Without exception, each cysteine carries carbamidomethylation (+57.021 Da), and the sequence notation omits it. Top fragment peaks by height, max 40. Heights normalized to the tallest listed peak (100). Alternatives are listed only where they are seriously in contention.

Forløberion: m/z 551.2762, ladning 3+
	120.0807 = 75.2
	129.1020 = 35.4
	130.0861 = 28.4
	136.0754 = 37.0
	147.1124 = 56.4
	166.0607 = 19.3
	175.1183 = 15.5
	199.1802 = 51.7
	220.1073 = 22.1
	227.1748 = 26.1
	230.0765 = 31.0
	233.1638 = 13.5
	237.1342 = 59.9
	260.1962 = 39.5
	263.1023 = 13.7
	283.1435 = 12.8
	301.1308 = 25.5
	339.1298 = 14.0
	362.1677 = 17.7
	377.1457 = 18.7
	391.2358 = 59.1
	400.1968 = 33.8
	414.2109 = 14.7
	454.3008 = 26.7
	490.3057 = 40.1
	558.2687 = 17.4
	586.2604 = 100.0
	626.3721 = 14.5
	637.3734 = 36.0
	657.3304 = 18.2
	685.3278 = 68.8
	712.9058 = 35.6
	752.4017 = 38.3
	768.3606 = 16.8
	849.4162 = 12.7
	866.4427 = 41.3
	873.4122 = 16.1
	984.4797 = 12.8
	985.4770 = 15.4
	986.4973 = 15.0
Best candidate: VHYGEVTNDFVMLK
Chance of being right: 0.99
Molecular formula: C75H114N18O22S
Calculated monoisotopic mass: 1650.8076 Da
Error: -0.5 ppm
Share of listed intensity explained: 76%
From protein: Large ribosomal subunit protein uL3 (RPL3, P39023)
Protein positions: 321-334
Residues whose order the peaks leave open: V1-H2, G4-E5
Labelled peaks: {"F immonium": 120.0807, "y1-H2O": 129.1020, "y1-NH3": 130.0861, "Y immonium": 136.0754, "y1": 147.1124, "b4-H2O²⁺": 220.1073, "int ND": 230.0765, "b2": 237.1342, "y2": 260.1962, "int DF": 263.1023, "int HY": 301.1308, "int DFV": 362.1677, "int NDF": 377.1457, "y3": 391.2358, "b3": 400.1968, "y4": 490.3057, "a5": 558.2687, "b5": 586.2604, "y5": 637.3734, "a6": 657.3304, "b6": 685.3278, "y6": 752.4017, "b7-H2O": 768.3606, "y7-NH3": 849.4162, "y7": 866.4427}

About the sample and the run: The sample analysed here came from Homo sapiens. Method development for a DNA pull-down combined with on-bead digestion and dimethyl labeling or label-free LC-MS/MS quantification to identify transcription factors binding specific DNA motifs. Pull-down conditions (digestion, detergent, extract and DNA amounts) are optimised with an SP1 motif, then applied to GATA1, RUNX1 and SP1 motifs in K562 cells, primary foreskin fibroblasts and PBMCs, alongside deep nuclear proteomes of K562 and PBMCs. Recorded for this sample: strain: K562; treatment: none (nuclear proteome); extract: nuclear extract, FASP digest; method: label-free, SAX fractionation; fraction: SAX pH 6. Ions fragmented via HCD.